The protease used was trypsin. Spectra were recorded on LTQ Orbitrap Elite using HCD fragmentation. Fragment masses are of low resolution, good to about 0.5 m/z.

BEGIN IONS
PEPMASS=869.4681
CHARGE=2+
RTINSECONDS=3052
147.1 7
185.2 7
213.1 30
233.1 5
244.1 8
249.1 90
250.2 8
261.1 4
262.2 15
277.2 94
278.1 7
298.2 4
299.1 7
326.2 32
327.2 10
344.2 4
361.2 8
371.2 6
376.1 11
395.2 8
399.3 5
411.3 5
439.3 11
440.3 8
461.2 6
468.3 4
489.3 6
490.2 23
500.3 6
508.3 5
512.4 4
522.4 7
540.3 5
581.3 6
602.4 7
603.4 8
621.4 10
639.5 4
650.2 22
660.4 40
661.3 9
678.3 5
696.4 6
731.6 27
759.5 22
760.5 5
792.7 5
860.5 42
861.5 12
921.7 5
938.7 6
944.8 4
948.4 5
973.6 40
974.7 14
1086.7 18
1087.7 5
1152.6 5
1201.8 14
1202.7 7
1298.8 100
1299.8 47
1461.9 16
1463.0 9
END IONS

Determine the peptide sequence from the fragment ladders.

Precursor: m/z 869.4681; charge: 2+; neutral mass: 1736.922 Da.

The y series goes from the C-terminus, and its starting value is water plus a proton (19.018):
y1 147.1: +128.1 = K/Q
y2 262.2: +115.1 = D
y3 361.2: +99.0 = V
y4 490.2: +129.0 = E
y5 603.4: +113.2 = L/I
y6 660.4: +57.0 = G
y7 759.5: +99.1 = V
y9 973.6: +214.1 = possibly D + V, or L/I + T (order not shown)
y10 1086.7: +113.1 = L/I
y11 1201.8: +115.1 = D
y12 1298.8: +97.0 = P
y13 1461.9: +163.1 = Y
MH+ - last y ion: 276.0 = possibly E + F, or E + M(+15.99), or L/I + Y (order not shown)

From these steps alone: [276.0 Da]YPDL[214.1 Da]VGLEVD(K/Q). L is written for L/I.

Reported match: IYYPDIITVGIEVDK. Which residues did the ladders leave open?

276.0: IY, 276.147 by calculation
214.1: IT, 214.132 by calculation
Its calculated mass is 1736.924 Da, and the precursor gives 1736.922.

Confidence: 99%
Peaks accounted for: y1 +K at 147.1, y2 +D at 262.2, y3 +V at 361.2, y4 +E at 490.2, y5 +I at 603.4, y6 +G at 660.4, y7 +V at 759.5, y9 +IT at 973.6, y10 +I at 1086.7, y11 +D at 1201.8, y12 +P at 1298.8, y12²⁺ at 650.2, y13 +Y at 1461.9, y13²⁺ at 731.6, b2 +IY at 277.2, y2-H2O at 244.1, y3-NH3 at 344.2, a2 at 249.1, y6 M+1 at 661.3, y7 M+1 at 760.5, y9 M+1 at 974.7, y10 M+1 at 1087.7, y11 M+1 at 1202.7, y12 M+1 at 1299.8, y13 M+1 at 1463.0